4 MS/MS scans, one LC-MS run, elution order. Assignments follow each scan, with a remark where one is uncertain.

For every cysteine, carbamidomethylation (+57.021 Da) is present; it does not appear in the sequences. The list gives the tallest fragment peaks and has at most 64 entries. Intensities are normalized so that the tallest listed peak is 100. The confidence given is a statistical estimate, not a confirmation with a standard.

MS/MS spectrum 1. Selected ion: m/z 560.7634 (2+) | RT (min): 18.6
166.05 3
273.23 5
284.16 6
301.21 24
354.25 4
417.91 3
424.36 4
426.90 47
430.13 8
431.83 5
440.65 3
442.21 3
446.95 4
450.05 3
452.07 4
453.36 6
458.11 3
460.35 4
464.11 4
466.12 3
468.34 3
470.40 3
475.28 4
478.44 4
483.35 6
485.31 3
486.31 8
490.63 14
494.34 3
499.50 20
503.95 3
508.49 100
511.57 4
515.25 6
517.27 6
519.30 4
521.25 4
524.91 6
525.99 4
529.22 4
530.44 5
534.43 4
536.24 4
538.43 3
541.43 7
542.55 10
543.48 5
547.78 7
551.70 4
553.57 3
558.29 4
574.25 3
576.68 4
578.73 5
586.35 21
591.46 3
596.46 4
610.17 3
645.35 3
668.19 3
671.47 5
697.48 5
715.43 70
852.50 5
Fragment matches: none made
Top candidate: unassigned

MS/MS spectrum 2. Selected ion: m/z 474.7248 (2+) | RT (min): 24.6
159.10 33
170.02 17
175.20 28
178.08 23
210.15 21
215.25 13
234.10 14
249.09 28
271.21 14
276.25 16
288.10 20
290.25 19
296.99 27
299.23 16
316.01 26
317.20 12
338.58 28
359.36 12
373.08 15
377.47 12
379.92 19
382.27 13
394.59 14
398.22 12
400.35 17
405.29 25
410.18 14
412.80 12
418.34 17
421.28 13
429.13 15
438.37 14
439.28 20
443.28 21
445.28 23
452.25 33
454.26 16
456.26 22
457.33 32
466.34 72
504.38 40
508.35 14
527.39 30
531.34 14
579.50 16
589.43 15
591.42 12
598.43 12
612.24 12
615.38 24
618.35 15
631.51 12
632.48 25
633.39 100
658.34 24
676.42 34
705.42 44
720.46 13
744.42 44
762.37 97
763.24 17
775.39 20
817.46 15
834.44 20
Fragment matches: y1+ 175.20; y2+ 276.25; y3+ 405.29; b3+ 445.28; y4+ 504.38; y5-H2O+ 615.38; y5+ 633.39; y6+ 762.37; y6+ isotope 763.24
Top candidate: WEEVETR
Estimated confidence: strong
Also possible: none

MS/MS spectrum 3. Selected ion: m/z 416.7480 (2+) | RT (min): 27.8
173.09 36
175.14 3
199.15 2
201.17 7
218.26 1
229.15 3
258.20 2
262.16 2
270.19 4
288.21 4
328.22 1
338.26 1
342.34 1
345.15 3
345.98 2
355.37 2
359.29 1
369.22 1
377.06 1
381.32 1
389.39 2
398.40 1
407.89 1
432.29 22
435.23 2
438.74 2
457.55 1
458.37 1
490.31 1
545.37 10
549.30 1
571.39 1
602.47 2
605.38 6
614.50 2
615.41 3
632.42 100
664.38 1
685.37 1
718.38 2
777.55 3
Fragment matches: a2+ 173.09; y1+ 175.14; b2+ 201.17; y2-NH3+ 229.15; b3-H2O+ 270.19; b3+ 288.21; y3+ 345.15; y4+ 432.29; y5+ 545.37; y6-NH3+ 615.41; y6+ 632.42
Top candidate: SISISVAR
Estimated confidence: strong
Also possible: none

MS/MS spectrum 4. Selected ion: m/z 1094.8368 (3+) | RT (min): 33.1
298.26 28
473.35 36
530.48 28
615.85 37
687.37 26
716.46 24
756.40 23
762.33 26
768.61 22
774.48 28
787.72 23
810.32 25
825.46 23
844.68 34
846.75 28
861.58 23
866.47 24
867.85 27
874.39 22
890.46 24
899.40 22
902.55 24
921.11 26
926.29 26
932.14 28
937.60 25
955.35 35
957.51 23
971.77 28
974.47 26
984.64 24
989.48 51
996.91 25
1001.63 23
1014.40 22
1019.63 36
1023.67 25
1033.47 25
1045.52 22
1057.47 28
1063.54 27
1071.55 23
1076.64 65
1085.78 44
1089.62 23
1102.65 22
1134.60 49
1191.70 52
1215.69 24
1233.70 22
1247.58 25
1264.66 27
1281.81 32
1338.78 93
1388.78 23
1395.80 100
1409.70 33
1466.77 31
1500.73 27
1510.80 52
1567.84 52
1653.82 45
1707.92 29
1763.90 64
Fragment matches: none made
Top candidate: none found

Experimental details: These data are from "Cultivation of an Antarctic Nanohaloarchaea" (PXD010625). The sample: run type: fraction series; organism: Candidatus Nanohaloarchaeum antarcticus with Halorubrum lacusprofundi (enrichment co-culture); material: cells (whole cell protein extract); extract: SDS-PAGE gel slice, in-gel trypsin digest; fraction: gel slice 175-315 kDa. Digest: trypsin. Source instrument: Orbitrap Fusion Lumos. Low-resolution MS/MS; allow 0.5 m/z on fragment masses.